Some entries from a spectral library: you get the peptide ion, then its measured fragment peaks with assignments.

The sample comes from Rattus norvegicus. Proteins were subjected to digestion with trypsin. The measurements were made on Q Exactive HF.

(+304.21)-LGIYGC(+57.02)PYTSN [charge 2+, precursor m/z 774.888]
968.519: 10000 b6
588.404: 8501 b3
940.525: 6177 a6
808.489: 5889 b5
751.467: 5361 b4
233.128: 4761 internal-PY-CO
877.510: 3652
475.320: 3215 b2
136.076: 2969 imm(Y)
261.123: 2666 internal-PY
418.298: 2388 b1
362.171: 2213 internal-PYT
344.160: 2155 internal-PYT-H2O
220.093: 2010 y2
560.409: 1919 a3
581.257: 1620 y5
189.087: 1209 internal-TS
825.515: 1187
203.066: 1119 y2-NH3
321.141: 986 y3
1200.641: 899 a8
265.118: 840 internal-YT
675.399: 838
1069.541: 781
305.214: 771 intact tag
723.473: 740 a4
161.092: 713 internal-TS-CO
563.246: 706 y5-H2O
451.320: 657
238.119: 645
1228.635: 633 b8
390.304: 620 a1
1182.625: 573
171.076: 563 internal-TS-H2O
290.114: 524
230.170: 480
431.192: 457
303.130: 407 y3-H2O
285.119: 406
110.071: 379
449.203: 371 internal-PYTS
1154.630: 368
421.154: 362 internal-C(+57.02)PY
259.104: 358
202.082: 347 y2-H2O
233.180: 344
318.145: 336
720.421: 312
546.220: 304
334.176: 299 internal-GIY
1295.708: 297
564.228: 295 y5-NH3
120.081: 289
746.473: 285
439.258: 284
381.123: 267 internal-YGC(+57.02)
587.399: 265
323.225: 262
967.517: 261
545.236: 230
413.182: 226
316.166: 222
434.257: 215
729.409: 201
Chance of being right: 99%